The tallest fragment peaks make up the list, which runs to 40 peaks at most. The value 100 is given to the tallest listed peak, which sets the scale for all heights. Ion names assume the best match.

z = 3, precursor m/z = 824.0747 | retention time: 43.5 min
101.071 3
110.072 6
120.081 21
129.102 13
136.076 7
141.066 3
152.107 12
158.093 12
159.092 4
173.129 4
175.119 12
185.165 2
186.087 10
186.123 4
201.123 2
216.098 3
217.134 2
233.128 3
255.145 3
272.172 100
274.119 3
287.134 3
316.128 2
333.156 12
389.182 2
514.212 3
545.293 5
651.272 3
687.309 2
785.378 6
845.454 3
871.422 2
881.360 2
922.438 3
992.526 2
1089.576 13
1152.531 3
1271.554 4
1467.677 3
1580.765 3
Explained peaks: 175.12: y1 +R, 272.17: y2 +P, 785.38: y7, 922.44: y8 +H, 1152.53: y10 +TE, 186.09: b2 +NA, 333.16: b3 +F, 255.15: y2-17, 316.13: b3-17, 158.09: a2, 216.10: internal SQ, 287.13: internal SQA, 514.21: internal PEATD, 101.07: imm Q, 110.07: imm H, 120.08: imm F, 136.08: imm Y
Putative IDs:
- NAFSQALK(+68.03)NYLTEHPEATDPR | 0.90
Chemical formula: C109H164N30O36
Calculated mass: 2469.1925 Da
Matched intensity: 68%
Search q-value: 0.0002
Source protein: D-tagatose-1,6-bisphosphate aldolase subunit GatY (gatY, Q8X4R2)
Taxon: Escherichia coli
Observed mass: 2469.202 Da
Residues the ladder does not order: N1-A2, S4-L11, T12-E13, P15-D19

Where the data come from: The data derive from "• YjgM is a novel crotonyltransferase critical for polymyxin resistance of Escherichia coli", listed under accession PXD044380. Species: Escherichia coli. Sample details: material: whole-cell protein; genotype: wild type; extract: crotonyl-lysine peptide enrichment. The digestion used trypsin. MS2 spectra: HCD, acquired on Q Exactive.